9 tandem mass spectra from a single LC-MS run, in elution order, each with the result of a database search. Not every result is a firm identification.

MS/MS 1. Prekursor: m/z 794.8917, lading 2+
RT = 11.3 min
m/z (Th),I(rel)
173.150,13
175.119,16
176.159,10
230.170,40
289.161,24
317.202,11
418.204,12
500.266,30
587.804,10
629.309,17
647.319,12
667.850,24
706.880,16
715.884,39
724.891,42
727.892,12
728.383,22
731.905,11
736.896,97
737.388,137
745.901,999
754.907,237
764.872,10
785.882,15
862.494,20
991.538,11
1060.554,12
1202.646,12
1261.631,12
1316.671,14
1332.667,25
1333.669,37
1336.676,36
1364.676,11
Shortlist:
  [+229.1629]-SNS[+79.9663]ESK[+229.1629]ENR 0.98
Calculated monoisotopic mass: 1587.7660 Da
From protein: La ribonucleoprotein 1B (Larp1b, F6U5V1)
Species: Mus musculus
What each peak is: y1 175.12 | y2 289.16 | y3 418.20 | y5 862.49 | y6 991.54 | b1 317.20 | y7-H3PO4 1060.55 | y8-H3PO4^2+ 587.80 | b3-H3PO4 500.27 | b4-H3PO4 629.31 | b7-H3PO4 1202.65 | b8-H3PO4 1316.67 | parent-H3PO4^2+ 745.90 | parent-H2O^2+ 785.88 | whole tag 230.17

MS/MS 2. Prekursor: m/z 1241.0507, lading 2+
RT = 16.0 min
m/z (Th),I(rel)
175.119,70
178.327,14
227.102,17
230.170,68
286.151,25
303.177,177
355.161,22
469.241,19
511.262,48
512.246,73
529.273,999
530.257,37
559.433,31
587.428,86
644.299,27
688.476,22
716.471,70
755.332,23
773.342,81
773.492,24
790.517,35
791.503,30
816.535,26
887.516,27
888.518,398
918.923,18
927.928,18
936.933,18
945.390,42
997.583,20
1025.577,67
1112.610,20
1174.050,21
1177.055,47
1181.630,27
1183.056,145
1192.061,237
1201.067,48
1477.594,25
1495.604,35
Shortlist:
  [+229.1629]-K[+229.1629]EGDHSS[+79.9663]QEGDEDPEQR 0.95
Calculated monoisotopic mass: 2480.0859 Da
From protein: Histidine-rich calcium-binding protein (Hrc, Q9WVE4)
Species: Mus musculus
What each peak is: y1 175.12 | y2 303.18 | y4 529.27 | y5 644.30 | y6 773.34 | y8 945.39 | b1 587.43 | b2 716.47 | b3 773.49 | b4 888.52 | b5 1025.58 | b6 1112.61 | y2-NH3 286.15 | y4-H2O 511.26 | y4-NH3 512.25 | y6-H2O 755.33 | y13-H3PO4 1495.60 | b7-H3PO4 1181.63 | b13-H3PO4^2+ 927.93 | a1 559.43 | a2 688.48 | a5 997.58 | parent-H3PO4^2+ 1192.06 | int PE 227.10 | int PEQ 355.16 | whole tag 230.17

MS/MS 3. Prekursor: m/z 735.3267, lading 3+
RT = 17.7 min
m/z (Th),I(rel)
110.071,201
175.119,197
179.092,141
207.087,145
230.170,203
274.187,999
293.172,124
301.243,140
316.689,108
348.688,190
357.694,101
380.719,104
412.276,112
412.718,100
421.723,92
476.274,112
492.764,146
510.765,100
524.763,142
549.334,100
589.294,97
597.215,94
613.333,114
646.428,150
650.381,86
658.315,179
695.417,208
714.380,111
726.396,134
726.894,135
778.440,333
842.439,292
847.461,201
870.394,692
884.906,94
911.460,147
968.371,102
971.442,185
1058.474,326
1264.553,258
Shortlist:
  [+229.1629]-VM[+15.9949]HTQC[+45.9877]HSTPDSAEDVR 0.90
Calculated monoisotopic mass: 2202.9659 Da
From protein: Alpha-2-HS-glycoprotein (Ahsg, P29699)
Species: Mus musculus
What each peak is: y1 175.12 | y2 274.19 | y5 589.29 | b2 476.27 | b3 613.33 | b4 714.38 | b4^2+ 357.69 | b5 842.44 | b5^2+ 421.72 | y6-H2O 658.32 | y8-H2O 870.39 | y9-H2O 971.44 | y10-H2O 1058.47 | b2-CH4SO 412.28 | b3-CH4SO 549.33 | b4-CH4SO 650.38 | b4-H2O^2+ 348.69 | b5-CH4SO 778.44 | b5-H2O^2+ 412.72 | a1 301.24 | immonium H 110.07 | whole tag 230.17

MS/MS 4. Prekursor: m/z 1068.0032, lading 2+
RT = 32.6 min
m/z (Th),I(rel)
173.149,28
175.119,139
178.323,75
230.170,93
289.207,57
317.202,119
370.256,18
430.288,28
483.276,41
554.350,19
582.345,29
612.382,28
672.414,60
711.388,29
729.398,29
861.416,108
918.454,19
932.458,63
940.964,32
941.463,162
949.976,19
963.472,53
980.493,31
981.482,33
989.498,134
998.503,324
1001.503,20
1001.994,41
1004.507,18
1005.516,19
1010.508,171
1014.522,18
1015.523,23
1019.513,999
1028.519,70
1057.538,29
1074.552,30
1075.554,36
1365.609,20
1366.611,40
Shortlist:
  [+229.1629]-SPS[+79.9663]VEHDEASDLEVRR 0.85
  [+229.1629]-S[+79.9663]PSVEHDEASDLEVRR 0.05
  [+229.1629]-SPSVEHDEAS[+79.9663]DLEVRR 0.05
Same sequence; the site is what is uncertain.
Calculated monoisotopic mass: 2133.9895 Da
From protein: Smoothelin-like protein 2 (Smtnl2, Q8CI12)
Species: Mus musculus
What each peak is for the leading candidate: y1 175.12 | y3 430.29 | y5 672.41 | y9 1074.55 | b1 317.20 | b3-H3PO4 483.28 | b4-H3PO4 582.35 | b5-H3PO4 711.39 | b7-H3PO4 963.47 | b11-H3PO4 1365.61 | a1 289.21 | whole tag 230.17 | y9 13C 1075.55

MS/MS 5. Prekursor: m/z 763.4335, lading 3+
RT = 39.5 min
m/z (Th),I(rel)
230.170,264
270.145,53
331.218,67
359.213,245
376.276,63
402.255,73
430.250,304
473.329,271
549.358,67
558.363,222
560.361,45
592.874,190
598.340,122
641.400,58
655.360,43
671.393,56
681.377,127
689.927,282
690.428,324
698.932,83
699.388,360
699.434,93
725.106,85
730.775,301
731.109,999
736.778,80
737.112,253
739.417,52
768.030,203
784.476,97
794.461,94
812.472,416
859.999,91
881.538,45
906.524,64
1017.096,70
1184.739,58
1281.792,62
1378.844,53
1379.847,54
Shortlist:
  [+229.1629]-EAPATLPPS[+79.9663]PTK[+229.1629]SPK[+229.1629] 0.85
  [+229.1629]-EAPATLPPSPT[+79.9663]K[+229.1629]SPK[+229.1629] 0.10
Same sequence; the site is what is uncertain.
Calculated monoisotopic mass: 2287.2797 Da
From protein: Nascent polypeptide-associated complex subunit alpha, muscle-specific form (Naca, P70670)
Species: Mus musculus
What each peak is for the leading candidate: y1 376.28 | y2 473.33 | y3 560.36 | y6^2+ 558.36 | b1 359.21 | b2 430.25 | b4 598.34 | b5 699.39 | b6 812.47 | y6-H2O^2+ 549.36 | y7-H3PO4 1184.74 | y7-H3PO4^2+ 592.87 | y8-H3PO4 1281.79 | y8-H3PO4^2+ 641.40 | y9-H3PO4 1378.84 | y9-H3PO4^2+ 689.93 | b5-H2O 681.38 | b6-H2O 794.46 | a1 331.22 | a2 402.26 | a5 671.39 | a6 784.48 | parent-H3PO4^3+ 730.78 | int PAT 270.15 | whole tag 230.17 | y9-H3PO4^2+ 13C 690.43 | y9-H3PO4 13C 1379.85

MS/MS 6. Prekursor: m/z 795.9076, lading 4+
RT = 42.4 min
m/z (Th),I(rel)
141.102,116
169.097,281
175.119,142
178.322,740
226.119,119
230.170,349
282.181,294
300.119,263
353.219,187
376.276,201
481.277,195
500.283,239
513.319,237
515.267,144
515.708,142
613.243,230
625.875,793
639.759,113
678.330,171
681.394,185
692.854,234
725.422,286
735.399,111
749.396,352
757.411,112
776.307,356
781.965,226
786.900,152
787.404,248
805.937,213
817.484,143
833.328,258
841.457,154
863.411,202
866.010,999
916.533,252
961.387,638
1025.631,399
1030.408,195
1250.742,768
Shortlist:
  [+229.1629]-TS[+79.9663]DYGQSETATPALAQPQPAK[+229.1629]PVER 0.65
  [+229.1629]-T[+79.9663]SDYGQSETATPALAQPQPAK[+229.1629]PVER 0.30
Same sequence; the site is what is uncertain.
What each peak is for the leading candidate: y1 175.12 | y4 500.28 | y7 1025.63 | y7^2+ 513.32 | y9 1250.74 | y9^2+ 625.88 | y11^2+ 725.42 | y12^2+ 781.97 | y13^2+ 817.48 | y14^2+ 866.01 | y15^2+ 916.53 | b3 613.24 | b4 776.31 | b5 833.33 | b6 961.39 | y10-NH3^2+ 681.39 | b3-H3PO4 515.27 | b4-H3PO4 678.33 | b6-H3PO4 863.41 | b7-H2O 1030.41 | int PA-CO 141.10 | int PA 169.10 | int QP 226.12 | int PAL 282.18 | int PALA 353.22 | int PALAQ 481.28 | whole tag 230.17

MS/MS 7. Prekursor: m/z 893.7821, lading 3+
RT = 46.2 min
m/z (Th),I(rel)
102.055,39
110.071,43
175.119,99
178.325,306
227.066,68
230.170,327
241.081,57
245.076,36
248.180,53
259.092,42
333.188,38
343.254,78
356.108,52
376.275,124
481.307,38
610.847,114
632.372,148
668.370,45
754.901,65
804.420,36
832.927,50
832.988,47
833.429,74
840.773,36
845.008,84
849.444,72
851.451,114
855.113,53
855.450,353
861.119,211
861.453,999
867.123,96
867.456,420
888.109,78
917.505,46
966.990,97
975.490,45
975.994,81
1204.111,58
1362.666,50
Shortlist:
  [+229.1629]-LSSSK[+229.1629]SGDNSSSS[+79.9663]LGDVVTGTR 0.55
  [+229.1629]-LSSSK[+229.1629]SGDNSSS[+79.9663]SLGDVVTGTR 0.25
  [+229.1629]-LSSSK[+229.1629]SGDNSS[+79.9663]SSLGDVVTGTR 0.05
Same sequence; the site is what is uncertain.
From protein: Voltage-dependent L-type calcium channel subunit beta-1 (Cacnb1, Q8R3Z5)
Species: Mus musculus
What each peak is for the leading candidate: y1 175.12 | y3 333.19 | y6 632.37 | y8 804.42 | y9 917.51 | b1 343.25 | b5^2+ 481.31 | b8^2+ 610.85 | b11^2+ 754.90 | b13-H3PO4^2+ 832.93 | b16-H3PO4^2+ 975.49 | b21-H3PO4^2+ 1204.11 | parent-H3PO4^3+ 861.12 | parent-NH3^3+ 888.11 | whole tag 230.17 | b13-H3PO4^2+ 13C 833.43 | b16-H3PO4^2+ 13C 975.99

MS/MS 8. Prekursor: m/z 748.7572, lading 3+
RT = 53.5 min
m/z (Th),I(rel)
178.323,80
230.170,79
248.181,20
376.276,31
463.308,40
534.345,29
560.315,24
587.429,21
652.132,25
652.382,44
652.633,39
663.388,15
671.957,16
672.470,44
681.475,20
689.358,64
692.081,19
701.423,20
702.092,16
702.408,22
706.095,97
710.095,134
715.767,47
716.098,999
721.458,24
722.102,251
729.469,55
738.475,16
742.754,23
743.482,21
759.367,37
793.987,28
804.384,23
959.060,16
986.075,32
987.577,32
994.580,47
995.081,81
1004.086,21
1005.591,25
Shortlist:
  [+229.1629]-K[+229.1629]SS[+79.9663]K[+229.1629]LIMELTGGGR 0.55
  [+229.1629]-K[+229.1629]S[+79.9663]SK[+229.1629]LIMELTGGGR 0.35
Same sequence; the site is what is uncertain.
From protein: Myozenin-1 (Myoz1, Q9JK37)
Species: Mus musculus
What each peak is for the leading candidate: y6 560.32 | y7 689.36 | y11^2+ 702.41 | b1 587.43 | b3-H3PO4 743.48 | b7-H3PO4^2+ 729.47 | b8-H3PO4^2+ 793.99 | parent-H3PO4^3+ 716.10 | parent-H2O^3+ 742.75 | whole tag 230.17

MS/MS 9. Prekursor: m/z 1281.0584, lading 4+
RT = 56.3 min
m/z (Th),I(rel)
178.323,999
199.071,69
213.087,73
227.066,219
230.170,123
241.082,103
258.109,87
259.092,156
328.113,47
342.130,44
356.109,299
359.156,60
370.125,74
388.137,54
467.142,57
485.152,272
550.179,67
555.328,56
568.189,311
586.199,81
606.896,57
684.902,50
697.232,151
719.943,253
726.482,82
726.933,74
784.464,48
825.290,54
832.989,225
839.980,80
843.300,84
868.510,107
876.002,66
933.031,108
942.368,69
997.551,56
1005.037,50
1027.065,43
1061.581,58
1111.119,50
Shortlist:
  [+42.0106]-S[+79.9663]DEETEQVEEQY[+79.9663]EEEEEAQEEEVQEEAPEPEEK[+229.1629]PRPK[+229.1629] 0.90
Calculated monoisotopic mass: 5120.1638 Da
From protein: Isoform B1e16 of Troponin T, fast skeletal muscle (Tnnt3, Q9QZ47-7)
Species: Mus musculus
What each peak is: y4 726.48 | y6^2+ 606.90 | y8^2+ 719.94 | y9^2+ 784.46 | y10^2+ 832.99 | y11^2+ 868.51 | y12^2+ 933.03 | y13^2+ 997.55 | y14^2+ 1061.58 | y15^2+ 1111.12 | b2-H3PO4 227.07 | b3-H3PO4 356.11 | b4-H3PO4 485.15 | b5-H3PO4 586.20 | b7-H3PO4 843.30 | b8-H3PO4 942.37 | int EE-H2O 241.08 | int EQ 258.11 | int EE 259.09 | int TEQ 359.16 | int EEE-H2O 370.13 | int EEE 388.14 | whole tag 230.17

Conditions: Organism: Mus musculus. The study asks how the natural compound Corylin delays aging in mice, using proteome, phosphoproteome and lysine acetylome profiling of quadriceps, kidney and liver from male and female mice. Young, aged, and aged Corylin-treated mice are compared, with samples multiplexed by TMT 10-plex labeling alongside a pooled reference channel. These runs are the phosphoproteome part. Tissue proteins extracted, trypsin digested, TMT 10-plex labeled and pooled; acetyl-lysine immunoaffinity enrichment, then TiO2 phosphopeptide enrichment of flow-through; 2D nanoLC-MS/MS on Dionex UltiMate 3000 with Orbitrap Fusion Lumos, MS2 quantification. The sample: strain: C57BL/6J; material: quadriceps muscle; extract: TiO2 phosphopeptide enrichment (acetyl-lysine flow-through); sex: male; mixed groups: young, aged, aged + Corylin, pooled reference. The sample was digested using trypsin. Measurements were performed with Orbitrap Fusion Lumos as the instrument.